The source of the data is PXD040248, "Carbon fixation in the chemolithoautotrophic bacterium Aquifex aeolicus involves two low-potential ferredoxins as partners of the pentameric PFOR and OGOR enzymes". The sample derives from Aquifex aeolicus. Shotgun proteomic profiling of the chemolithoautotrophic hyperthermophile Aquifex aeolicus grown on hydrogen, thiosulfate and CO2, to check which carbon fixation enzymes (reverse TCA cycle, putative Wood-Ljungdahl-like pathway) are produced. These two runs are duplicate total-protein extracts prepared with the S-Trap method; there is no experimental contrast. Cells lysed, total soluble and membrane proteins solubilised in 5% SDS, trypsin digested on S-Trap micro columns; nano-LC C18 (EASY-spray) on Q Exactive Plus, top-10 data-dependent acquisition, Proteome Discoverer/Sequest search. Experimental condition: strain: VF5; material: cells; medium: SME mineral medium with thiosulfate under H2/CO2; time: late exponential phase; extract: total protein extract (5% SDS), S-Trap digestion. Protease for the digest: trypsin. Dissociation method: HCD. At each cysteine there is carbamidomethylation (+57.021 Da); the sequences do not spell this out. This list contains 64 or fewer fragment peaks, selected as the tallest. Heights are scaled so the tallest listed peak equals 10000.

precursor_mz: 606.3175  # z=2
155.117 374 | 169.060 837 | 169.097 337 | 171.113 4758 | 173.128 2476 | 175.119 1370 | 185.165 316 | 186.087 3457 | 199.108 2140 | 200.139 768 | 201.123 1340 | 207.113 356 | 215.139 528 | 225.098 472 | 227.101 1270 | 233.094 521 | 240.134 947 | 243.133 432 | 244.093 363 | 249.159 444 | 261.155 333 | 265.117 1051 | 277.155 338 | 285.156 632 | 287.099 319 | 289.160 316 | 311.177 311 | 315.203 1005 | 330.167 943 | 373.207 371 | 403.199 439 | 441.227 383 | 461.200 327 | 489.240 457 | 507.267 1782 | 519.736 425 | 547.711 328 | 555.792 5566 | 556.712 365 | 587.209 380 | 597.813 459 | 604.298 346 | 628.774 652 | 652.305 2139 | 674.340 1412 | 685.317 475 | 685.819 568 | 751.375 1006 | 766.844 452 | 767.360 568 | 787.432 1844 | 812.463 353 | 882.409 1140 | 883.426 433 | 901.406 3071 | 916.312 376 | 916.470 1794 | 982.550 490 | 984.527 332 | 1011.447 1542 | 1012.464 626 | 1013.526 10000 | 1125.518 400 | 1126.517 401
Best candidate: TPPEIQEIER (very strong, 99%)
Share of listed intensity explained: 47%
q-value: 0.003
Annotation: a(2) (171.113), y(1) (175.119), b(2) (199.108), int EI-CO (215.139), int PE (227.101), int EI (243.133), y(8)++ (507.267), y(9)++ (555.792), precursor-NH3++ (597.813), y(5) (674.340), y(6) (787.432), y(7) (916.470), y(8) (1013.526)